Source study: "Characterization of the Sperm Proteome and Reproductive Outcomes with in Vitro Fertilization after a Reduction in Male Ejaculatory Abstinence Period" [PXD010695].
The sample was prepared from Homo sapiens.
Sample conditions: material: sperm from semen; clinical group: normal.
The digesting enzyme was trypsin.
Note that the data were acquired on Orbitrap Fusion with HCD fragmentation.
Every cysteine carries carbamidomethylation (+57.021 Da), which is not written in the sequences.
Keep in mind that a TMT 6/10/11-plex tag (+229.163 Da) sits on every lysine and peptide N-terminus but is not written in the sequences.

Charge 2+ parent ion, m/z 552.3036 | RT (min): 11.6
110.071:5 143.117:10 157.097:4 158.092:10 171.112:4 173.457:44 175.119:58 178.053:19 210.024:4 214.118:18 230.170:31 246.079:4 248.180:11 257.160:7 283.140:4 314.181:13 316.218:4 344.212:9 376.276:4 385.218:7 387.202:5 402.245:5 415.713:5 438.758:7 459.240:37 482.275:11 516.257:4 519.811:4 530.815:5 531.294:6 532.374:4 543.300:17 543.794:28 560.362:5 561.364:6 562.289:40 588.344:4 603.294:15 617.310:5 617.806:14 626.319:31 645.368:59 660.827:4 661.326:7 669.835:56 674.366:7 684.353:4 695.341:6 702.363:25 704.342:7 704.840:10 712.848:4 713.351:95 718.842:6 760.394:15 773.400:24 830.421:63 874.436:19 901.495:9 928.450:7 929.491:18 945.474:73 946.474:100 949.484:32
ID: NDGSVAGVR - high
Mods: only the fixed ones
Calculated monoisotopic mass: 1102.5934 Da
From protein: CAP-Gly domain-containing linker protein 1 (CLIP1, P30622)
Neutral mass: 1102.593 Da
Order not fixed by the main ion series: none
Interpreted peaks:
110.071 5 ?
143.117 10 ?
157.097 4 ?
158.092 10 y_1-NH3
171.112 4 ?
173.457 44 ?
175.119 58 y_1
178.053 19 ?
210.024 4 ?
214.118 18 ?
230.170 31 intact tag
246.079 4 ?
248.180 11 ?
257.160 7 y_2-NH3
283.140 4 ?
314.181 13 y_3-NH3
316.218 4 a_1
344.212 9 b_1
376.276 4 ?
385.218 7 y_4-NH3
387.202 5 ?
402.245 5 y_4
415.713 5 ?
438.758 7 ?
459.240 37 b_2
482.275 11 ?
516.257 4 b_3
519.811 4 ?
530.815 5 ?
531.294 6 ?
532.374 4 ?
543.300 17 p-H2O++
543.794 28 p-NH3++
560.362 5 ?
561.364 6 ?
562.289 40 ?
588.344 4 y_6
603.294 15 b_4
617.310 5 ?
617.806 14 ?
626.319 31 ?
645.368 59 y_7
660.827 4 ?
661.326 7 ?
669.835 56 ?
674.366 7 a_5
684.353 4 b_5-H2O
695.341 6 ?
702.363 25 b_5
704.342 7 ?
704.840 10 ?
712.848 4 ?
713.351 95 ?
718.842 6 ?
760.394 15 y_8
773.400 24 b_6
830.421 63 b_7
874.436 19 ?
901.495 9 a_8
928.450 7 ?
929.491 18 b_8
945.474 73 ?
946.474 100 ?
949.484 32 ?